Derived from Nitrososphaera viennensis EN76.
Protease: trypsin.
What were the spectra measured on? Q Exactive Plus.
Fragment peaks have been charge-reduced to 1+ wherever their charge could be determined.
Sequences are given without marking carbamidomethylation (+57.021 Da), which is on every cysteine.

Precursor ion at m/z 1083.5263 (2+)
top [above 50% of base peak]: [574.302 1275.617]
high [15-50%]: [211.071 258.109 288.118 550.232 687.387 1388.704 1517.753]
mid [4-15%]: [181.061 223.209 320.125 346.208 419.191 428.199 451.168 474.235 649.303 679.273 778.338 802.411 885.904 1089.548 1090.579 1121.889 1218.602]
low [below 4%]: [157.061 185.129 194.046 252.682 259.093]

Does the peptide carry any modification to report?
The answer is no.

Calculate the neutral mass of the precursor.
2165.038 Da = 2 × (m/z − 1.00728).

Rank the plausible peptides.
VGFDMVEIGESSIDLPMAQK (near certain)

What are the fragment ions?
y3+ 346.208
y5+ 574.302
y6+ 687.387
y7+ 802.411
y10+ 1089.548
y11+ 1218.602
y12+ 1275.617
y13+ 1388.704
y14+ 1517.753
b4+ 419.191
b5+ 550.232
b6+ 649.303
b7+ 778.338
internal GFD 320.125
internal PMAQ 428.199

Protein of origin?
Putative phosphosulfolactate synthase (NVIE_028040, A0A060HPL5), residues 110 to 129.

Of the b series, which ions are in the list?
b4, b5, b6 and b7.

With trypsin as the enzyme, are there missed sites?
The peptide contains none.